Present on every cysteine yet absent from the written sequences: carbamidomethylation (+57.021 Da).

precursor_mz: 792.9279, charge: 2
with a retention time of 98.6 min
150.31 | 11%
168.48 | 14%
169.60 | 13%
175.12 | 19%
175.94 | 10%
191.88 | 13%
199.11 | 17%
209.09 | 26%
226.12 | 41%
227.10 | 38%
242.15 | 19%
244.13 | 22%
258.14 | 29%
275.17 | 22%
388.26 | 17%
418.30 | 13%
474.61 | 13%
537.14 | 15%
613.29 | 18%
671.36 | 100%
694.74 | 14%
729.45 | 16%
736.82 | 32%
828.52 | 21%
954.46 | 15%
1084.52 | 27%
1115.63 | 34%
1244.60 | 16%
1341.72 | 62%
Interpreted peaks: 275.17 y2; 388.26 y3; 729.45 y6; 828.52 y7; 1115.63 y10; 1341.72 y12; 671.36 y12²⁺; 244.13 b2; 1084.52 b10; 258.14 y2-NH3; 226.12 b2-H2O; 227.10 b2-NH3; 242.15 int(IQ); 613.29 int(PESAEV)
Shortlist:
* DKPESAEVIDIIQK 99%
Mods: none
Chemical formula: C69H117N17O25
Error: +0.4 ppm
From protein: Uncharacterized protein aq_1583 (aq_1583, O67523)
Protein positions: 146-159
Neutral mass: 1583.841 Da

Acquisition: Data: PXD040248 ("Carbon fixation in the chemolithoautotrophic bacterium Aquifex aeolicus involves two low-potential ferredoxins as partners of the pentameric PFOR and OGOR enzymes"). Organism(s): Aquifex aeolicus. The sample: strain: VF5; material: cells; medium: SME mineral medium with thiosulfate under H2/CO2; time: late exponential phase; extract: total protein extract (5% SDS), S-Trap digestion. Proteins were cut into peptides with trypsin. Acquisition details: instrument Q Exactive, fragmentation HCD.